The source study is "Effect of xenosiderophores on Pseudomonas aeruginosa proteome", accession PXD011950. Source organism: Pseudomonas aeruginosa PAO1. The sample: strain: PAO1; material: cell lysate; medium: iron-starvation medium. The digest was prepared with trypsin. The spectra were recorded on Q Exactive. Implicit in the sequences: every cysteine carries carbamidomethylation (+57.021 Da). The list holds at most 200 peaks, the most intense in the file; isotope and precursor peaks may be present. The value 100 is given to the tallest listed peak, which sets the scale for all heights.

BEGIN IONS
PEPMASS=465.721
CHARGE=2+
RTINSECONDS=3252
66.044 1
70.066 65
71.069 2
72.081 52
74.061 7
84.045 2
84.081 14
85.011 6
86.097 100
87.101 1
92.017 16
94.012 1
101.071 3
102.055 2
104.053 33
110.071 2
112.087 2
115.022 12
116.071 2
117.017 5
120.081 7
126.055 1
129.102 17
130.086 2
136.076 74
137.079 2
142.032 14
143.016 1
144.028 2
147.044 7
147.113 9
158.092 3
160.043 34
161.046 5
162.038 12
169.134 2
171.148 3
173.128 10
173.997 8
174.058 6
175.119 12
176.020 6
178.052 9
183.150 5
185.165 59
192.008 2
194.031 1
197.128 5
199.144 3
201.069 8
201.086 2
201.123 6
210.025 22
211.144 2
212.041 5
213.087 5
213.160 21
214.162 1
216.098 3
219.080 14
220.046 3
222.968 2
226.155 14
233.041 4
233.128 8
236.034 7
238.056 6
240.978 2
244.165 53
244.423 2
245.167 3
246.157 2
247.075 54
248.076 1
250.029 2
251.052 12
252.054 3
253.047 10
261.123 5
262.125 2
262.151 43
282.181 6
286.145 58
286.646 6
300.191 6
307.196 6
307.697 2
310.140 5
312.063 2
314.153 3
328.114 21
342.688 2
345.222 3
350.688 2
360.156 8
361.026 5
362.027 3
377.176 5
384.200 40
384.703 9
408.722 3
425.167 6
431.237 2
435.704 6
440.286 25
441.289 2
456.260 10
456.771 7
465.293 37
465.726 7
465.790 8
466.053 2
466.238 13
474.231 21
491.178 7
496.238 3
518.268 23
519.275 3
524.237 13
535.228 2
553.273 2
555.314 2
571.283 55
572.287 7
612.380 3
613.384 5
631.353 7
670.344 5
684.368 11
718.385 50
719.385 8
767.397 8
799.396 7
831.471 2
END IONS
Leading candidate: MDLPPDSR
Reliability: 99%
Modifications: none
Chemical formula: C38H63N11O14S
Share of listed intensity explained: 34%
Bond coverage: 7 of 7
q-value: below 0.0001
Protein: Pyochelin synthetase PchE (pchE, G3XCV2)
Protein's organism: Pseudomonas aeruginosa
Order not shown by the fragments: none
Peak annotations:
y1: 175.12
y2: 262.15
y3: 377.18
y4: 474.23
y5: 571.28
y5++: 286.15
y6: 684.37
y6++: 342.69
y7: 799.40
b2: 247.08
b3: 360.16
y1-NH3: 158.09
y5-H2O: 553.27
a2: 219.08
int(PPD): 310.14
imm. P: 70.07
imm. L/I: 86.10
imm. M: 104.05
imm. R-NH3: 112.09
imm. P isotope: 71.07
imm. L/I isotope: 87.10
b2 isotope: 248.08
y5++ isotope: 286.65
y5 isotope: 572.29
Looks chimeric with: VLSISQAGR [z=2] - b2 213.16, b3 300.19, y4 431.24, y5 518.27, y6 631.35, y7 718.39, y8 831.47